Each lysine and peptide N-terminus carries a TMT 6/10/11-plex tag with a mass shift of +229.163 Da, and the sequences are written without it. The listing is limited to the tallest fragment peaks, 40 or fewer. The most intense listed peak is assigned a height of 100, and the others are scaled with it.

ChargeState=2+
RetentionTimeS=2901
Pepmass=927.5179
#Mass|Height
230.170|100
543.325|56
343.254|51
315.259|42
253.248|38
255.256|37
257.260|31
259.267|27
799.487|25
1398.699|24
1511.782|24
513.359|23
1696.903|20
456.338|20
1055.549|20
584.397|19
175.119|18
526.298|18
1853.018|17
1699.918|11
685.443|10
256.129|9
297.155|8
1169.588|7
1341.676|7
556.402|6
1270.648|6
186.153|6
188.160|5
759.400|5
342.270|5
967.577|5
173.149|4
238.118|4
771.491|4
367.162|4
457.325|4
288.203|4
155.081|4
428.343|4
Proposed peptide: IIGATNPAQSEPGTIR
Match probability: 99%
Monoisotopic mass: 1853.0210 Da | Error: +0.2 ppm | Explained intensity: 71% | Backbone bonds with an ion: 11 of 15
Assigned peaks: 155.081 = internal PG; 175.119 = y1; 230.170 = cleaved tag; 238.118 = internal PGT-H2O; 256.129 = internal PGT; 288.203 = y2; 297.155 = internal PAQ; 315.259 = a1; 343.254 = b1; 428.343 = a2; 456.338 = b2; 513.359 = b3; 526.298 = y5-NH3; 543.325 = y5; 556.402 = a4; 584.397 = b4; 685.443 = b5; 759.400 = y7; 771.491 = a6; 799.487 = b6; 967.577 = b8; 1055.549 = y10; 1169.588 = y11; 1270.648 = y12; 1341.676 = y13; 1398.699 = y14; 1511.782 = y15

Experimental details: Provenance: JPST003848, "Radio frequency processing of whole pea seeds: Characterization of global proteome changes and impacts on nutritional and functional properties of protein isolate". The sample analysed here came from Lathyrus oleraceus subsp. oleraceus. Recorded for this sample: material: seed protein isolate. Proteolysis was carried out with trypsin. The spectra were recorded on Q Exactive.